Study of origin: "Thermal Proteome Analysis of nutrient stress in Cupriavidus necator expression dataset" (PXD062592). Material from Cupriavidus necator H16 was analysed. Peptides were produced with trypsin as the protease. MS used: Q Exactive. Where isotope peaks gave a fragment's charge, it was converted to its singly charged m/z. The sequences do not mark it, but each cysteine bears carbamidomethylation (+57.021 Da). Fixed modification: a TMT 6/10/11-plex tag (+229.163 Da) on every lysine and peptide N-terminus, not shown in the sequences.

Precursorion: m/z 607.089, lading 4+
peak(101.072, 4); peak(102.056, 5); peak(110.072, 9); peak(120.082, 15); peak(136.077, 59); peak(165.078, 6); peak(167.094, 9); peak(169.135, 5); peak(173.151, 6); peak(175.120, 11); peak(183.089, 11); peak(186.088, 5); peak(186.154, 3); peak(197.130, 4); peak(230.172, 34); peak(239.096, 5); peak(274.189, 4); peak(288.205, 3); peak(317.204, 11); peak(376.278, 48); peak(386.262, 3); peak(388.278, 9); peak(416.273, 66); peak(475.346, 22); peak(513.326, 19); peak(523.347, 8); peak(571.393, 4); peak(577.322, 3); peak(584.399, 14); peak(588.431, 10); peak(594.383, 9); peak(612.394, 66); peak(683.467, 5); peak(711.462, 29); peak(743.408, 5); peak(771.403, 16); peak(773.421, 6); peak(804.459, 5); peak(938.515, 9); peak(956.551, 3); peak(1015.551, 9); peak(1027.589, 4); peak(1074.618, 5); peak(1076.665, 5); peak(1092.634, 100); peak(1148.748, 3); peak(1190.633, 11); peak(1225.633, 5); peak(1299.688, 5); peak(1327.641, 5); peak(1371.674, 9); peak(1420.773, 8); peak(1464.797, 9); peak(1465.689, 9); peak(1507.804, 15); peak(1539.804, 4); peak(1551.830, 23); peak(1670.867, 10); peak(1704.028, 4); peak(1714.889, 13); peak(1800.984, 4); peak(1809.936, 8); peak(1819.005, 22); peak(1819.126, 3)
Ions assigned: 376.278 [y1], 475.346 [y2], 588.431 [y3], 1464.797 [y12], 1551.830 [y13], 1714.889 [y14], 317.204 [b1], 416.273 [b2], 513.326 [b3], 612.394 [b4], 711.462 [b5], 1371.674 [b11], 1190.633 [y9-NH3], 594.383 [b4-H2O], 388.278 [a2], 584.399 [a4], 683.467 [a5], 169.135 [int(VP-CO)], 197.130 [int(VP)], 101.072 [imm. Q], 136.077 [imm. Y], 230.172 [tag ion]
Leading candidate: SVPVVYSGVTDPVAAQLVK plus a calcium ion in place of two protons (+37.947 Da), site not determined (very likely)
Protein: ABC transporter substrate-binding protein (H16_A1399, Q0KBT6); Measured neutral mass: 2424.327 Da